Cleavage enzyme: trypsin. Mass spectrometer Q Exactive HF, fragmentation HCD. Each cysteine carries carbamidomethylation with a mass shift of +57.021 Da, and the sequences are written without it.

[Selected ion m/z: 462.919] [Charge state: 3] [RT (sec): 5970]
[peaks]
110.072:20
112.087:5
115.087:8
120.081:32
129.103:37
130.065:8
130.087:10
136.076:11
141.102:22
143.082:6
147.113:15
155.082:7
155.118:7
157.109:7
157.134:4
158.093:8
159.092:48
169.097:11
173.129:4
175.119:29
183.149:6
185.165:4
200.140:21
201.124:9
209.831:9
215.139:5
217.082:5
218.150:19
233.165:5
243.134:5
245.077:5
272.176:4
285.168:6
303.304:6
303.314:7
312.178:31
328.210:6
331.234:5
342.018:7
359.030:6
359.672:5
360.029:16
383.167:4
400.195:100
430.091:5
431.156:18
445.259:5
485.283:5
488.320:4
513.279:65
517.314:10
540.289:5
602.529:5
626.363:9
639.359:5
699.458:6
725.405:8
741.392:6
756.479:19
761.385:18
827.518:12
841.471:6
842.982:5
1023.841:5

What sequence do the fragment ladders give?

From precursor m/z 462.919 and charge 3+, the neutral mass comes to 1385.735 Da.

y ions read from the C-terminal end; the starting point is water plus a proton (19.018):
y1 147.113: +128.095 = K
y2 218.150: +71.037 = A
y3 331.234: +113.084 = L/I
y4 517.314: +186.080 = W
y6 761.385: +244.071 = maybe D + E, or M(+15.99) + P; order not shown
Last y ion to MH+: 625.36 = residues not identified by this step

Reading from the N-terminal end, the b series starts at a proton (1.007):
b2 285.168: +284.161 = maybe Q + R; order not shown
b3 400.195: +115.027 = D
b4 513.279: +113.084 = L/I
b5 626.363: +113.084 = L/I
b6 741.392: +115.029 = D

Between the cleavages of b 741.392 and y 517.314, by the precursor mass: 129.04 = E

What the steps support is <gap 284.161>DLLDEWLAK; they leave the rest open. Leu and Ile weigh the same, so both are written L.

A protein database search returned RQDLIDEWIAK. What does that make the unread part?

The gap of 284.161 is RQ, calculated 284.160.
The peptide's calculated mass is 1385.730 Da.

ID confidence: confident, 99%
Assigned peaks:
400.20,b3
513.28,b4
159.09,imm W
129.10,y1-H2O
200.14,y2-H2O
218.15,y2
761.39,y6
431.16,int(DEW)
147.11,y1
517.31,y4
130.09,y1-NH3
201.12,y2-NH3
626.36,b5
741.39,b6
285.17,b2
331.23,y3
245.08,int(DE)
485.28,a4
217.08,int(DE-CO)
112.09,imm R-NH3
383.17,b3-NH3